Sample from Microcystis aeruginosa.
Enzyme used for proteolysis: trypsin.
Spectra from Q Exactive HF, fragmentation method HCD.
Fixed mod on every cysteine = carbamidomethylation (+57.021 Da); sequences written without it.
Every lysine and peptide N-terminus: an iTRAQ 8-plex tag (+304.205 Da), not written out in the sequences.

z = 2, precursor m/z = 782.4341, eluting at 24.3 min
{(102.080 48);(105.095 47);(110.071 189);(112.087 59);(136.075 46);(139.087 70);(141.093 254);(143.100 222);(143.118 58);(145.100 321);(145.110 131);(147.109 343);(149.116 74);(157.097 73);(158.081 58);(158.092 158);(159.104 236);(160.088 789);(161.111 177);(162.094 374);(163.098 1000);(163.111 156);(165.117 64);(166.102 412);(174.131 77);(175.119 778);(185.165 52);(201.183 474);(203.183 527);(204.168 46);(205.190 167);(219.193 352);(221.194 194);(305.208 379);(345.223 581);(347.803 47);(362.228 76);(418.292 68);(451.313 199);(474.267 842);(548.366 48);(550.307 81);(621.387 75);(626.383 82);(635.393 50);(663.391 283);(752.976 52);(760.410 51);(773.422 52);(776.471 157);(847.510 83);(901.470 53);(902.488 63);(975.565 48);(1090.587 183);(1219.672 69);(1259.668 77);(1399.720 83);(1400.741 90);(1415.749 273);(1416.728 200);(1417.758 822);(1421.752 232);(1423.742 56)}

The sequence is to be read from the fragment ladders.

The precursor ion (m/z 782.4341, charge 2+) has a neutral mass of 1562.854 Da.

From a start of water plus a proton (19.018), the y ions read from the C-terminal end:
y1 175.119: +156.101 = R
y3 345.223: +170.104 = a gap consistent with A + V, or G + L/I
y4 474.267: +129.044 = E
y? 901.470: +427.203 = an unresolved gap
From the last y ion to the whole peptide (MH+): 662.39 = an unresolved gap

b series, reading in from the N-terminus, initial value a proton (1.007):
b1 362.228: +361.221 = G with the terminal +304.21
b3 550.307: +188.079 = a gap consistent with G + M, or S + T
b4 663.391: +113.084 = L/I
b5 776.471: +113.080 = L/I
b6 847.510: +71.039 = A
b7 975.565: +128.055 = Q
b8 1090.587: +115.022 = D

Together the steps give G[188.079]LLAQDE[170.104]R, with each open stretch written as its mass. L is written for L/I.

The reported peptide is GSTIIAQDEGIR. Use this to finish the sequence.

Gap 188.079 -> ST (188.080)
Gap 170.104 -> GI (170.106)
Its calculated mass is 1562.857 Da, and the precursor gives 1562.854.

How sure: 0.99
Peak annotations: 175.119 [y1], 345.223 [y3], 474.267 [y4], 901.470 [y8], 362.228 [b1], 550.307 [b3], 663.391 [b4], 776.471 [b5], 847.510 [b6], 975.565 [b7], 1090.587 [b8], 158.092 [y1-NH3], 635.393 [a4], 773.422 [prec-H2O 2+], 112.087 [Imm-R-NH3], 305.208 [tag ion]